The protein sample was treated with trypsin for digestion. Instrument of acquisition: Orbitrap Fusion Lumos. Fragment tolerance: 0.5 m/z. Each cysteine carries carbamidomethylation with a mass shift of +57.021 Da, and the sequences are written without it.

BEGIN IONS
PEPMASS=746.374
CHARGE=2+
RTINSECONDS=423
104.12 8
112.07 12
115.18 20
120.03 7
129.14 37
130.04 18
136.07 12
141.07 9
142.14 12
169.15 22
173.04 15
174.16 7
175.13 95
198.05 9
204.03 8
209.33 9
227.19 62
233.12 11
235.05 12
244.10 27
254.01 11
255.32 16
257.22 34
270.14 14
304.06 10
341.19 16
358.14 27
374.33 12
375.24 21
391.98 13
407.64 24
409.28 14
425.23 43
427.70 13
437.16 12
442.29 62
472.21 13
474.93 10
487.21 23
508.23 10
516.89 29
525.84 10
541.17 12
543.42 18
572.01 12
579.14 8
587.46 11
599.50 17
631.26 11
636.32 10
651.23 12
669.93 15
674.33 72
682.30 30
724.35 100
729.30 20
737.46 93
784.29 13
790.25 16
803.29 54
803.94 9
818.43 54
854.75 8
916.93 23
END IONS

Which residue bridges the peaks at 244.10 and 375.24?
Peak-to-peak difference 131.14; matches methionine (M), residue mass 131.04.

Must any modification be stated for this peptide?
Negative.

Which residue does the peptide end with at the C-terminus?
Arginine, R.

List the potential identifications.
{"SRMNSLEMTPAVR": "confident, 99%"}

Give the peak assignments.
y1 175.13
y4 442.29
y5 543.42
y6 674.33
y7 803.29
b2 244.10
b3 375.24
b7 818.43
b2-17 227.19
b3-17 358.14
b4-17 472.21
parent-18(2+) 737.46
immonium M 104.12

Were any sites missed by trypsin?
Missed after R2; count 1.

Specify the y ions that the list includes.
y1, y4, y5, y6 and y7.